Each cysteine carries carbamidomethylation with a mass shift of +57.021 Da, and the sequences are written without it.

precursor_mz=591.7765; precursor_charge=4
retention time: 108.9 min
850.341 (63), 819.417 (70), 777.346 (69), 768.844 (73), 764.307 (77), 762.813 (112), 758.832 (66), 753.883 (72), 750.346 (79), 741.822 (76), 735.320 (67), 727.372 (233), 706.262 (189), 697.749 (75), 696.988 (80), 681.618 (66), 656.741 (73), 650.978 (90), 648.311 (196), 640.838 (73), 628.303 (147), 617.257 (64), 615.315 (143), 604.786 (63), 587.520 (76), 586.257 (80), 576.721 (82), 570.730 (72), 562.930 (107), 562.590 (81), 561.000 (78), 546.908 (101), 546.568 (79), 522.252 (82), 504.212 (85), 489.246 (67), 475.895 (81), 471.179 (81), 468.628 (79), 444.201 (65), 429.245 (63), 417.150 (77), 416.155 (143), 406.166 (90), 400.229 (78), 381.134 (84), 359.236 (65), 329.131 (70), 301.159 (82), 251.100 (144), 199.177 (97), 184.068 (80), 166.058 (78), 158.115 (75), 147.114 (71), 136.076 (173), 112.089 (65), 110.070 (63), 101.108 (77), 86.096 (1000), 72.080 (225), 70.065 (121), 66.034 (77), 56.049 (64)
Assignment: DYHVLVILTDMTNYCEALR and a potassium ion in place of a proton (+37.956 Da), position not fixed by the fragments (probable, 90%)
Organism: Haloferax mediterranei
Measured neutral mass: 2363.077 Da
Identified fragments: 72.080: imm. V; 86.096: imm. L/I; 110.070: imm. H; 136.076: imm. Y; 251.100: a2; 359.236: y3; 416.155: b3; 570.730: y9-NH3++; 587.520: prec-NH3++++; 628.303: b5; 648.311: y5; 697.749: y11-NH3++; 706.262: y11++; 727.372: b6; 750.346: y18+++; 762.813: y12++; 768.844: b13-NH3++; 777.346: b13++

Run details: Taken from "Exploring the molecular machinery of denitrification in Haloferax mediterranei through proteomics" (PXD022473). Source organism: Haloferax mediterranei ATCC 33500. Experimental condition: strain: R-4 (ATCC 33500); material: membrane fraction (detergent micelles); genotype: wild type; treatment: anaerobic with 50 mM nitrate (denitrifying); time: 6 days anaerobic incubation; medium: 20% salt water with 0.5% yeast extract; extract: Triton X-100 solubilised membrane proteins; method: reversed-phase peptide LC, positive ESI QTOF, Auto MS/MS. The peptides result from digestion with trypsin. Peptide fragmentation: CID.